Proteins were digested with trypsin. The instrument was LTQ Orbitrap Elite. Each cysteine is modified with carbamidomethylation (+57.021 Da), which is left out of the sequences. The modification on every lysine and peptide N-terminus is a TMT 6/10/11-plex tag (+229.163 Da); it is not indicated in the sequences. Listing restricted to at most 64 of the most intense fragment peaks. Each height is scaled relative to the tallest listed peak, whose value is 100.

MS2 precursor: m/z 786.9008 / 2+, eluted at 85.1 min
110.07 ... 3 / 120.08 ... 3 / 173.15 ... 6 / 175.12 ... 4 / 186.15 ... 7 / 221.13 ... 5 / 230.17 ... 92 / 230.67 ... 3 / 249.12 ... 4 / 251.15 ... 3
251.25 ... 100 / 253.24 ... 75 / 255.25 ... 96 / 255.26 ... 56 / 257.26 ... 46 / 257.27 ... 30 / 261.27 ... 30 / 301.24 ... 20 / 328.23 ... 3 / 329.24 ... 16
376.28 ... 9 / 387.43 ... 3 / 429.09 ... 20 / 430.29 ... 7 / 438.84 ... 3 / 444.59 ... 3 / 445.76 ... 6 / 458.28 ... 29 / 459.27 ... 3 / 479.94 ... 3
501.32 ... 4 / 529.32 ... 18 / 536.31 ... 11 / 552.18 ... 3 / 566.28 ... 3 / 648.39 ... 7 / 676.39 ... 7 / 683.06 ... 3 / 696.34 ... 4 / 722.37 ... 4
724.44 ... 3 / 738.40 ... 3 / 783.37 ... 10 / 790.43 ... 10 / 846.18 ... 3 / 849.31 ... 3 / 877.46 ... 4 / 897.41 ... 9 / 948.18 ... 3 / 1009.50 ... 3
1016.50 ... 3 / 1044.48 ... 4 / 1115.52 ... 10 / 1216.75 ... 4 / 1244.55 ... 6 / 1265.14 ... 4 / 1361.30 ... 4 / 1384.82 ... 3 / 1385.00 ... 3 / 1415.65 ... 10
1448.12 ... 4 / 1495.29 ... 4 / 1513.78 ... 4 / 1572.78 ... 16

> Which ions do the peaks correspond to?
120.08  immonium F
230.17  whole tag
301.24  a1
329.24  b1
376.28  y1
430.29  a2
458.28  b2
501.32  a3
529.32  b3
536.31  y2
648.39  a4
676.39  b4
696.34  y3
783.37  y4
790.43  b5
877.46  b6
897.41  y5
1044.48  y6
1115.52  y7
1244.55  y8
1572.78  parent

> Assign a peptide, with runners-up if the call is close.
* VEAFNSCCK: 0.99

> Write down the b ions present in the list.
b1, b2, b3, b4, b5 and b6.

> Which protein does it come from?
COX assembly mitochondrial protein (A0A3Q2DK26), residues 36 to 44.

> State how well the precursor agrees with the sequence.
The calculated m/z comes out at 786.8994, for an error of +1.8 ppm.

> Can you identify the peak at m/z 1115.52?
The peak at m/z 1115.52 belongs to y7, i.e. the last 7 residues (AFNSCCK), charge 1+.